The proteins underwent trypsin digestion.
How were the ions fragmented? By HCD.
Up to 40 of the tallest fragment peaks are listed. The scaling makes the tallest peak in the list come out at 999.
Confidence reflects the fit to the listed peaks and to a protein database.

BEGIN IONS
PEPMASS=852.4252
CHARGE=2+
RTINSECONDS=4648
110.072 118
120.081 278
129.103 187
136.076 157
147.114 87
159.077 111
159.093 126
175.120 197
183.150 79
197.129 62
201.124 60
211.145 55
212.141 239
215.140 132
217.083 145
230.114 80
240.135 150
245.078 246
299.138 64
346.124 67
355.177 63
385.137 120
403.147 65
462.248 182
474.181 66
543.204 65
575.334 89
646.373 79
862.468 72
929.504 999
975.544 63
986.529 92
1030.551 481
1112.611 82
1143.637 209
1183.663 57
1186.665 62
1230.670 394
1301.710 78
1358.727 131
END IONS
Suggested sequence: DETGASLTPWAIWTR, probability 98%
Modified residues: none
Calculated monoisotopic mass: 1702.8315 Da
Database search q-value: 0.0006
Observed mass: 1702.836 Da
Order taken from the database: D1-E2, P9-W10, W13-T14
Peak labels:
175.120	y1+ +R
462.248	y3+ +WT
575.334	y4+ +I
646.373	y5+ +A
929.504	y7+ +PW
1030.551	y8+ +T
1143.637	y9+ +L
1230.670	y10+ +S
1301.710	y11+ +A
1358.727	y12+ +G
245.078	b2+ +DE
346.124	b3+ +T
403.147	b4+ +G
474.181	b5+ +A
385.137	b4-H2O+
543.204	b6-H2O+
217.083	a2+
159.077	int TG
197.129	int LT-H2O
201.124	int SL
215.140	int LT
230.114	int TGA
355.177	int PWA
159.093	immonium W